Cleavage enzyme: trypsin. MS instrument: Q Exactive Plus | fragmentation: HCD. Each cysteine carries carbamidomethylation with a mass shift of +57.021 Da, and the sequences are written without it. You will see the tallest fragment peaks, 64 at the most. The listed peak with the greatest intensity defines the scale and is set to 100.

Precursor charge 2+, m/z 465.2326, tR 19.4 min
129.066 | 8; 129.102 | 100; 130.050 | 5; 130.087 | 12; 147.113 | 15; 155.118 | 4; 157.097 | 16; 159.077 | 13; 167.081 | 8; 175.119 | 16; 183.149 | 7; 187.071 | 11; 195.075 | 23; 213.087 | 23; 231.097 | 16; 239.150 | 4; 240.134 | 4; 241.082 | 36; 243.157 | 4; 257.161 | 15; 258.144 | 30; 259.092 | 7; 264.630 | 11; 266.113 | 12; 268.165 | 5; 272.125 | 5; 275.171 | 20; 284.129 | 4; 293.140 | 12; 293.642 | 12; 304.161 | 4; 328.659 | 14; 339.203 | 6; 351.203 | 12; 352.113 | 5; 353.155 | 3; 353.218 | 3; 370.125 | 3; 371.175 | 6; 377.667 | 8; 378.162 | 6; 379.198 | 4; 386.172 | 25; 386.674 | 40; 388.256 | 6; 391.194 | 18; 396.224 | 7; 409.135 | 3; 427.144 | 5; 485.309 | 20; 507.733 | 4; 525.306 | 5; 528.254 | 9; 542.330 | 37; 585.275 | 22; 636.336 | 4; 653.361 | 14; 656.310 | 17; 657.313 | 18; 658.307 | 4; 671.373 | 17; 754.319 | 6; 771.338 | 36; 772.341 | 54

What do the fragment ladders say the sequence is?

From precursor m/z 465.2326 and charge 2+, the neutral mass comes to 928.451 Da.

y ions: C-terminus first, starting mass water plus a proton (19.018):
y1 147.113: +128.095 = K
y2 275.171: +128.058 = Q
y3 388.256: +113.085 = L/I
y4 485.309: +97.053 = P
y5 542.330: +57.021 = G
y6 671.373: +129.043 = E
MH+ - last y ion: 258.08 = perhaps E + E

Sequence with mass gaps: {258.08}EGPLQK. L = Leu or Ile.

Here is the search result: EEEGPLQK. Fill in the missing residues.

258.08 Da is EE, whose residues add up to 258.085.
Peptide mass: 928.450 Da (calculated).

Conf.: near certain
Ions assigned: 147.113: y1+, 275.171: y2+, 388.256: y3+, 485.309: y4+, 243.157: y4++, 542.330: y5+, 671.373: y6+, 259.092: b2+, 129.102: y1-H2O+, 130.087: y1-NH3+, 257.161: y2-H2O+, 258.144: y2-NH3+, 525.306: y5-NH3+, 653.361: y6-H2O+, 241.082: b2-H2O+, 370.125: b3-H2O+, 427.144: b4-H2O+, 231.097: a2+, 268.165: internal GPL, 339.203: internal PLQ, 396.224: internal GPLQ